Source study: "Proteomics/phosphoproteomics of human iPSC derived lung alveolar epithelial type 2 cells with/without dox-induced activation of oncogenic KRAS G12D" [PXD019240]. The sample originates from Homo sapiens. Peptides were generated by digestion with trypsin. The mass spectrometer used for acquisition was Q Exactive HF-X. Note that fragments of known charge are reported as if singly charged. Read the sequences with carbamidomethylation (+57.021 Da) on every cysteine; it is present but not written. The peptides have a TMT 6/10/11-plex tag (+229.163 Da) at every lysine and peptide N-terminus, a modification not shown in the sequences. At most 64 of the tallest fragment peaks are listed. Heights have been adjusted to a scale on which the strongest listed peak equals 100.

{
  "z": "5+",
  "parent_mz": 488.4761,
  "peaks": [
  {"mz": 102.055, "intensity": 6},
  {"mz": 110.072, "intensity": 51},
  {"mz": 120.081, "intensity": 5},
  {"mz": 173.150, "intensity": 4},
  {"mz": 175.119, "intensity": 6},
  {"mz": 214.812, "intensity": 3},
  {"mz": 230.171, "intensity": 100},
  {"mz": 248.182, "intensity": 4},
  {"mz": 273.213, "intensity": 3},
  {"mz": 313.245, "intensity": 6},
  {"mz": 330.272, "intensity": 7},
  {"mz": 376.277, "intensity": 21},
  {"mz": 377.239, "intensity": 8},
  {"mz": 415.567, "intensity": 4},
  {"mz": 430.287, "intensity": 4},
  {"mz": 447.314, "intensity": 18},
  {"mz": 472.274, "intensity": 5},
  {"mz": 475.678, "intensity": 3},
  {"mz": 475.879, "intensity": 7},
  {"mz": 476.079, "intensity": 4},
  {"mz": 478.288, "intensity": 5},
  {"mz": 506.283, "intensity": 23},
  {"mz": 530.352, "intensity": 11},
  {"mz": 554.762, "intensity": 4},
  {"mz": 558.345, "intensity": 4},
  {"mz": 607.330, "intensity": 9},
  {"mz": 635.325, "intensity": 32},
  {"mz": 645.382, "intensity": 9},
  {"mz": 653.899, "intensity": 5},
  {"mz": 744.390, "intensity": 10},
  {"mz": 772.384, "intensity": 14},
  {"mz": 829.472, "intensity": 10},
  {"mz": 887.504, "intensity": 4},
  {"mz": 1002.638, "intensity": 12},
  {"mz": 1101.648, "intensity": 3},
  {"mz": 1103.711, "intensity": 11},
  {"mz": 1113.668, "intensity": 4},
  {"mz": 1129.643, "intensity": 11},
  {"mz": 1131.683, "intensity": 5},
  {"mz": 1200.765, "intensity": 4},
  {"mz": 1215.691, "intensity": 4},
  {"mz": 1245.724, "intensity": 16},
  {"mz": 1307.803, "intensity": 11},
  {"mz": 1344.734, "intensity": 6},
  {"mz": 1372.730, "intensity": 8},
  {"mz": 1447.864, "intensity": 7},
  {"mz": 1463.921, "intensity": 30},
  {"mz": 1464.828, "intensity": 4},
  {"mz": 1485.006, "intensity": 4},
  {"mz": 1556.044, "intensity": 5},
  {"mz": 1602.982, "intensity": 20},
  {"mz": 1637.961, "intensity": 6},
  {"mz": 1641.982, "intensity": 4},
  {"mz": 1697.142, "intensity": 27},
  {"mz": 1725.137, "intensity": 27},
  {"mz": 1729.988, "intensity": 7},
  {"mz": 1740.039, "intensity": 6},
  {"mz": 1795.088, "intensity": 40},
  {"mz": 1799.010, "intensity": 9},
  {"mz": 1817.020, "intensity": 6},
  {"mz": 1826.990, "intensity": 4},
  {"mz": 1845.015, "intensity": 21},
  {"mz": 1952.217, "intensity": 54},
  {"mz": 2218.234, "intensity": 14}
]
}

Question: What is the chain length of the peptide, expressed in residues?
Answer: The peptide has 12 residues.

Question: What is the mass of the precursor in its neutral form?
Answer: The neutral mass is 2437.344 Da, from (m/z − 1.00728) × 5.

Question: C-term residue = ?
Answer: Lysine (K).

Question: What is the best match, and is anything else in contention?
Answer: FEEHKNEKDM[+15.9949]AK
Confidence: 99%
Other contenders: n/a

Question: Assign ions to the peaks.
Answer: 102.055 = imm(E), 110.072 = imm(H), 120.081 = imm(F), 230.171 = intact tag, 376.277 = y1, 377.239 = b1, 430.287 = y2-NH3, 447.314 = y2, 475.678 = precursor-CH4SO^5, 475.879 = precursor-CH4SO^5 M+1, 476.079 = precursor-CH4SO^5 M+2, 478.288 = a2, 506.283 = b2, 530.352 = y3-CH4SO, 607.330 = a3, 635.325 = b3, 645.382 = y4-CH4SO, 744.390 = a4, 772.384 = b4, 1002.638 = y5-CH4SO, 1101.648 = a5, 1129.643 = b5, 1131.683 = y6-CH4SO, 1245.724 = y7-CH4SO, 1344.734 = a7, 1372.730 = b7, 1602.982 = y8-CH4SO, 1729.988 = b8, 1740.039 = y9-CH4SO, 1817.020 = a9, 1826.990 = b9-H2O, 1845.015 = b9

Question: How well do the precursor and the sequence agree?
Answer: Theoretical m/z 488.4762; mass error -0.2 ppm.

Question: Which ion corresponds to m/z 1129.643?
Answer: The ion b5 gives the peak at m/z 1129.643; it corresponds to the first 5 residues (FEEHK), charge 1+.

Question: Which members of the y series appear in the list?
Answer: y1 and y2.

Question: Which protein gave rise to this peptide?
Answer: NADH dehydrogenase [ubiquinone] 1 beta subcomplex subunit 9 (NDUFB9, Q9Y6M9), residues 48 to 59.